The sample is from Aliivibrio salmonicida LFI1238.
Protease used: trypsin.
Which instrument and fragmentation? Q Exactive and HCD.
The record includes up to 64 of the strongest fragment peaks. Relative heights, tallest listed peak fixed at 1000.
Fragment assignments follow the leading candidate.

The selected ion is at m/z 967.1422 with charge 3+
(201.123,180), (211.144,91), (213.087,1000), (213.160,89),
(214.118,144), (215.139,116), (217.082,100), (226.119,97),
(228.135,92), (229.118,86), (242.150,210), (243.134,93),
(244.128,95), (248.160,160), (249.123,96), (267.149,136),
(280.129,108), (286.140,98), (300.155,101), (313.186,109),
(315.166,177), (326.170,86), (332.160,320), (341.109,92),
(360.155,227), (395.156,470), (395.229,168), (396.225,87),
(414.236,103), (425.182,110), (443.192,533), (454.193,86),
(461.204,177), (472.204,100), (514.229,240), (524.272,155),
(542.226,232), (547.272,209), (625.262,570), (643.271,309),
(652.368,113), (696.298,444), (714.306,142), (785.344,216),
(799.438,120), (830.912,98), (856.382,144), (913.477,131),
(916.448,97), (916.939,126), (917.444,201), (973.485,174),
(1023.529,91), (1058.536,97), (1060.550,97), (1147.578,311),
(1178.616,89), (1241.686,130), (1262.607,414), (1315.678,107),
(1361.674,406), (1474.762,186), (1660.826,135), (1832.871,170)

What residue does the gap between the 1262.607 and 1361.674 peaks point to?
A residue mass of 99.068, that of valine (V), matches the observed gap of 99.067.

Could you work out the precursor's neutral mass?
Neutral mass: 2898.405 Da; formula: (m/z − 1.00728) × 3.

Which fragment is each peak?
mz,ion
248.160,y2
395.229,y3
524.272,y4
652.368,y5
799.438,y6
913.477,y7
1060.550,y8
1147.578,y9
1262.607,y10
1361.674,y11
1474.762,y12
1660.826,y14
830.912,y14++
916.448,y16++
280.129,b3
395.156,b4
542.226,b5
643.271,b6
714.306,b7
785.344,b8
856.382,b9
625.262,b6-H2O
696.298,b7-H2O
514.229,a5
213.087,int PD
213.160,int VL
214.118,int AAA
215.139,int EI-CO
226.119,int TAA-H2O
242.150,int AAV
243.134,int EI
244.128,int TAA
249.123,int FT
300.155,int GEI
313.186,int AAAV
315.166,int TAAA
360.155,int PDF
461.204,int PDFT

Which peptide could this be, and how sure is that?
(pyro)-QAPDFTAAAVLGNGEIVDSFNFKEFTK (high)

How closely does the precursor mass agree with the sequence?
The mass error is -1.0 ppm, as the calculated m/z is 967.1431.

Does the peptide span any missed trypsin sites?
Uncut after K23; total 1.

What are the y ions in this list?
y2, y3, y4, y5, y6, y7, y8, y9, y10, y11, y12, y14 and y16.

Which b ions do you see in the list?
b3, b4, b5, b6, b7, b8 and b9.